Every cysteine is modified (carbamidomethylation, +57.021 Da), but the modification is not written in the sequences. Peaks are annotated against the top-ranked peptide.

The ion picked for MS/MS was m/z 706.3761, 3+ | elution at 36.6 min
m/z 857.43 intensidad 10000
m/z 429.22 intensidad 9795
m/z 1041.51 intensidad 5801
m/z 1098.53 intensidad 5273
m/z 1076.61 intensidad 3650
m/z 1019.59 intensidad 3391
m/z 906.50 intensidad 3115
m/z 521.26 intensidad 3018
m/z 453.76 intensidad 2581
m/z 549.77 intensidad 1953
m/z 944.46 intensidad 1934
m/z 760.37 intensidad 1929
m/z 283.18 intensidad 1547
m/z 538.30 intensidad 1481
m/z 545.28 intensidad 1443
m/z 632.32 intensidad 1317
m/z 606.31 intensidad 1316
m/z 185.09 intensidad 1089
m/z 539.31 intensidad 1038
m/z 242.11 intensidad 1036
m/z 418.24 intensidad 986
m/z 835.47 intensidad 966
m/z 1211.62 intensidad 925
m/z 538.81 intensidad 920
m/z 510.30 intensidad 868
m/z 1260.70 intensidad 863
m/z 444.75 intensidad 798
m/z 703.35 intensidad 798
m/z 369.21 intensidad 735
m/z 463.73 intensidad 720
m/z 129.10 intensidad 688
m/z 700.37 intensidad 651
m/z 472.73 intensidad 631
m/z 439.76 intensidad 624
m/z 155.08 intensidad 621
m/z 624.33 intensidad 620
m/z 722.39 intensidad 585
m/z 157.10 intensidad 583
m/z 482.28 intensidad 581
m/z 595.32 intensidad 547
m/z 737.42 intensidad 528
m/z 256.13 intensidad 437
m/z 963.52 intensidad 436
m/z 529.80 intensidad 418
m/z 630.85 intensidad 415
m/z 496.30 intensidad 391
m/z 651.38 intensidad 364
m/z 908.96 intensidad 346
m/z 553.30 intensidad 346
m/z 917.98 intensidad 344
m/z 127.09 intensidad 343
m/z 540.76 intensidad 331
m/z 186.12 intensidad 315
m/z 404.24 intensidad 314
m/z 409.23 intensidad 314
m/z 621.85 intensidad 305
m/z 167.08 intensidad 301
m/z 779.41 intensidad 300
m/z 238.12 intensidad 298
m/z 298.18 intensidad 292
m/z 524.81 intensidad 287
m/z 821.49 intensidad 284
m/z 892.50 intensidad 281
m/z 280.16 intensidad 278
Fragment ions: 545.28 [y(4)], 632.32 [y(5)], 703.35 [y(6)], 760.37 [y(7)], 857.43 [y(8)], 429.22 [y(8)²⁺], 944.46 [y(9)], 472.73 [y(9)²⁺], 1041.51 [y(10)], 521.26 [y(10)²⁺], 1098.53 [y(11)], 549.77 [y(11)²⁺], 1211.62 [y(12)], 606.31 [y(12)²⁺], 917.98 [y(19)²⁺], 155.08 [b(2)], 283.18 [b(3)], 538.30 [b(6)], 835.47 [b(9)], 418.24 [b(9)²⁺], 906.50 [b(10)], 453.76 [b(10)²⁺], 1019.59 [b(11)], 510.30 [b(11)²⁺], 1076.61 [b(12)], 538.81 [b(12)²⁺], 1260.70 [b(14)], 630.85 [b(14)²⁺], 463.73 [y(9)-H2O²⁺], 540.76 [y(11)-H2O²⁺], 409.23 [b(9)-H2O²⁺], 444.75 [b(10)-H2O²⁺], 529.80 [b(12)-H2O²⁺], 621.85 [b(14)-H2O²⁺], 127.09 [a(2)], 700.37 [precursor-H2O³⁺], 157.10 [int. PS-CO], 167.08 [int. PS-H2O], 185.09 [int. PS], 186.12 [int. GK], 238.12 [int. PSA-H2O], 242.11 [int. GPS], 256.13 [int. PSA], 280.16 [int. PSL-H2O], 298.18 [int. PSL], 369.21 [int. APSL], 553.30 [int. PSAPSL], 539.31 [b(12)²⁺ 13C]
Peptide call: PGKPSAPSLALGPSPGASPSWR (very high)
Formula: C95H149N27O28; Calculated mass: 2116.1065 Da; Precursor error: -0.0 ppm; Bond coverage: 13 of 21; Neutral mass: 2116.106 Da; Stretches of unproven order: P1-G2, P4-A6, P7-L9, P19-R22

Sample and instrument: Conditions of this sample: run type: standard. Fragmentation technique: HCD. The sample consists of synthetic peptides.